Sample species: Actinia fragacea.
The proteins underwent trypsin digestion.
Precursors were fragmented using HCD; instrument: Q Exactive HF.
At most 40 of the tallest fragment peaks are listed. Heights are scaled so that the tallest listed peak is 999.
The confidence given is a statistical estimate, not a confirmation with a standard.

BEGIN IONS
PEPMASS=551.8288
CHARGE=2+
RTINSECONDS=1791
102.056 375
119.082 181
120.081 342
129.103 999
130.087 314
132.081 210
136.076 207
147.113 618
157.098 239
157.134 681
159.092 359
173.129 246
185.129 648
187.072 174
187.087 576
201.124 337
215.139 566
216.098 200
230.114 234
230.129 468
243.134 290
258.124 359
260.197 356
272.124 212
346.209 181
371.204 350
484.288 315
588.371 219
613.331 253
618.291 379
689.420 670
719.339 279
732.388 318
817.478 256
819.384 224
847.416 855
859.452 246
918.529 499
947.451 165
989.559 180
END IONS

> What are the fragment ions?
y1 +K (147.113), y2 +L (260.197), y5 +TNL (588.371), y6 +T (689.420), y7 +Q (817.478), y8 +T (918.529), y9 +A (989.559), b2 +LA (185.129), y1-H2O (129.103), y1-NH3 (130.087), a2 (157.134)

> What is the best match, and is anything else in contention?
LATQTTNLLK
Match confidence: high, 99%

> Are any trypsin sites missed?
Zero.

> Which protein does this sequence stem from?
Syntaxin-7-like (LOC116295920, A0A6P8HWI9, Actinia tenebrosa), residues 86 to 95.